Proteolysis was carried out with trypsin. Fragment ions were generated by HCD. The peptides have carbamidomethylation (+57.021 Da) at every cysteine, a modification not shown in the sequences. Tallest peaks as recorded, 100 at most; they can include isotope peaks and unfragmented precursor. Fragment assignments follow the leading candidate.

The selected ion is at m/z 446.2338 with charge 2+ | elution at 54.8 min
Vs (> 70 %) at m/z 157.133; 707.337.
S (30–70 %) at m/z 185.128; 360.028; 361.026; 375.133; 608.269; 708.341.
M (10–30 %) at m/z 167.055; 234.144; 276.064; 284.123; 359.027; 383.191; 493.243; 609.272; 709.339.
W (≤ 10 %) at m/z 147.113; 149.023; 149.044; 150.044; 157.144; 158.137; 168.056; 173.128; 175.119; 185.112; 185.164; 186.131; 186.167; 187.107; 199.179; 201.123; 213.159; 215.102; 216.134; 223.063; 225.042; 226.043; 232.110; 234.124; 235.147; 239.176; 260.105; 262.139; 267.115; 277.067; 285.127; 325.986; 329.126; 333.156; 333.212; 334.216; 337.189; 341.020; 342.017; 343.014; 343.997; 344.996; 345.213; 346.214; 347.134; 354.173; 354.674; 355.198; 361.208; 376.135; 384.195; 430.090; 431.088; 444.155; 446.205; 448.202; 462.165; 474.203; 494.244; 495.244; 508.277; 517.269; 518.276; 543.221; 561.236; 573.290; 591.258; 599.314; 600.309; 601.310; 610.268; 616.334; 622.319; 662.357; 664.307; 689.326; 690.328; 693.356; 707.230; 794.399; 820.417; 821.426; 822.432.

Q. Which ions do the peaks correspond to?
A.
m/z 147.113: y1 +K
m/z 234.144: y2 +S
m/z 333.212: y3 +V
m/z 493.243: y4 +C
m/z 608.269: y5 +D
m/z 707.337: y6 +V
m/z 354.173: y6^2
m/z 820.417: y7 +L
m/z 185.128: b2 +AL
m/z 216.134: y2-H2O
m/z 689.326: y6-H2O
m/z 157.133: a2
m/z 185.164: LV-CO internal
m/z 187.107: VS internal
m/z 213.159: LV internal
m/z 215.102: VD internal
m/z 232.110: CV-CO internal
m/z 260.105: CV internal
m/z 276.064: DC internal
m/z 375.133: VDC internal
m/z 462.165: DCVS internal
m/z 474.203: VDCV internal
m/z 158.137: a2 M+1
m/z 186.131: b2 M+1
m/z 186.167: LV-CO internal M+1
m/z 235.147: y2 M+1
m/z 277.067: DC internal M+1
m/z 334.216: y3 M+1
m/z 354.674: y6^2 M+1
m/z 376.135: VDC internal M+1
m/z 494.244: y4 M+1
m/z 495.244: y4 M+2
m/z 609.272: y5 M+1
m/z 690.328: y6-H2O M+1
m/z 708.341: y6 M+1
m/z 709.339: y6 M+2
m/z 821.426: y7 M+1
m/z 822.432: y7 M+2

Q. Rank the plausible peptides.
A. ALVDCVSK, 0.99

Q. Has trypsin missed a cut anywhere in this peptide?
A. Missed cleavages: none.

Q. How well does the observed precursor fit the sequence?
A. With a calculated m/z of 446.2339, the error comes to -0.1 ppm.

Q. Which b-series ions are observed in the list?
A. b2.

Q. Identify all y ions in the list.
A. y1, y2, y3, y4, y5, y6 and y7.